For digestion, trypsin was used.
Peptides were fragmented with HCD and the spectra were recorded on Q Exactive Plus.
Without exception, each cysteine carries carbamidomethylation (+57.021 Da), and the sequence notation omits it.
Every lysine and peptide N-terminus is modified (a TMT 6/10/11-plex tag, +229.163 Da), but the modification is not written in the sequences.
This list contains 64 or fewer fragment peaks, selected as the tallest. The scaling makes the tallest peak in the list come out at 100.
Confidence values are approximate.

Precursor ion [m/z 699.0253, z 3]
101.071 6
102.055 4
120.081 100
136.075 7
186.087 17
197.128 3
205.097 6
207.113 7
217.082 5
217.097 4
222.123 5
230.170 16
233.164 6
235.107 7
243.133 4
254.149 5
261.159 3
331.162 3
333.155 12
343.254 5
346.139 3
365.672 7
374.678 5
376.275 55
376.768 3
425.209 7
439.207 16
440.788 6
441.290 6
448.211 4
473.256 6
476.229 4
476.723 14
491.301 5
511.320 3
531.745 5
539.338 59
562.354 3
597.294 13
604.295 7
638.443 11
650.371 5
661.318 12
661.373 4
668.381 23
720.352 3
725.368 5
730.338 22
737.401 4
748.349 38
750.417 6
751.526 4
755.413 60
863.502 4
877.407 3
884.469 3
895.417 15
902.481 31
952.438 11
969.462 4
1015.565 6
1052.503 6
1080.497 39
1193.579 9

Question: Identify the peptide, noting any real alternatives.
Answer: ENMGSFGQLFSEYK
Estimated confidence: 99%
Alternatives: none in contention

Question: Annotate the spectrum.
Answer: imm(Q) = 101.071; imm(E) = 102.055; imm(F) = 120.081; imm(Y) = 136.075; int(GQ) = 186.087; int(FG) = 205.097; int(SF-CO) = 207.113; int(SE) = 217.082; int(SF-H2O) = 217.097; cleaved tag = 230.170; int(LF-CO) = 233.164; int(SF) = 235.107; int(LF) = 261.159; int(FGQ) = 333.155; y1 = 376.275; b2 = 473.256; y2 = 539.338; b3 = 604.295; y3-H2O = 650.371; b4 = 661.318; y3 = 668.381; a5 = 720.352; b5-H2O = 730.338; y4-H2O = 737.401; b5 = 748.349; y4 = 755.413; b6-H2O = 877.407; y5-H2O = 884.469; b6 = 895.417; y5 = 902.481; b7 = 952.438; y6 = 1015.565; a8 = 1052.503; b8 = 1080.497; b9 = 1193.579

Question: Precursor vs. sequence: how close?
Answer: The theoretical value, m/z 699.0239, yields a relative error of +2.0 ppm.

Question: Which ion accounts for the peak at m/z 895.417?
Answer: The signal at m/z 895.417 corresponds to b6, namely the first 6 residues (ENMGSF), charge 1+.

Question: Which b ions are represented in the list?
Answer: b2, b3, b4, b5, b6, b7, b8 and b9.

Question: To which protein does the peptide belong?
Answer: Histidine kinase-, DNA gyrase B-, and HSP90-like ATPase (E8L03_11390, A0ABX6NH80), residues 83 to 96.